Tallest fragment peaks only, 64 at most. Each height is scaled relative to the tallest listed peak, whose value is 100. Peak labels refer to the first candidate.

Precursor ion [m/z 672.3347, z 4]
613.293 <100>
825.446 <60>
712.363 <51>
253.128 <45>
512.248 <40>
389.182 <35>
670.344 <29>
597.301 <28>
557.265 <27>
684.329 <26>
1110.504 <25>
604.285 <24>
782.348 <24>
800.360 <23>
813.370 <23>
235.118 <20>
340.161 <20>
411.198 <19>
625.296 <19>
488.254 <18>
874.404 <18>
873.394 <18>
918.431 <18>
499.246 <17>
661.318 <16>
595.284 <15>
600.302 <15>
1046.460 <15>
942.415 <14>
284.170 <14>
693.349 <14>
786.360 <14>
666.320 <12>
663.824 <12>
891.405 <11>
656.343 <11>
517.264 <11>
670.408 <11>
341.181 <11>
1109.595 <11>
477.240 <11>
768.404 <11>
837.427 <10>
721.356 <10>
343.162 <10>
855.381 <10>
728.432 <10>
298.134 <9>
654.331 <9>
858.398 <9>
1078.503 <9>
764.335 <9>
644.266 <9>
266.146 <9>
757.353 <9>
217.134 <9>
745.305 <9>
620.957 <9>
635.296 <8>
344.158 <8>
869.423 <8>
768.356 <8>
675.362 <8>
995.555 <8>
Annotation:
| m/z | ion |
|---|---|
| 253.128 | y(2) +PH |
| 340.161 | y(3) +S |
| 411.198 | y(4) +A |
| 512.248 | y(5) +T |
| 613.293 | y(6) +T |
| 712.363 | y(7) +V |
| 825.446 | y(8) +L |
| 995.555 | y(10) +GL |
| 1109.595 | y(11) +N |
| 517.264 | b(6) |
| 891.405 | b(10) |
| 235.118 | y(2)-H2O |
| 595.284 | y(6)-H2O |
| 341.181 | b(4)-H2O |
| 499.246 | b(6)-H2O |
| 600.302 | b(7)-H2O |
| 786.360 | b(9)-H2O |
| 873.394 | b(10)-H2O |
| 874.404 | b(10)-H2O iso1 |
Best match: VTSASATGESLTSEQQNGLLVTTASPH
Conf.: 90%
Modifications: none | Molecular formula: C111H184N32O45 | Theoretical neutral mass: 2685.3093 Da | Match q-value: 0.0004 | Observed mass: 2685.310 Da | Cleavage: one end was not made by the enzyme | Residues the ladder does not order: V1-A6, T7-S10, L11-Q16, G18-L19, P26-H27

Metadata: The sample originates from Arabidopsis thaliana. The sample: extract: IgG bead affinity purification, in-gel tryptic digest. Protease used: trypsin. MS used: maXis.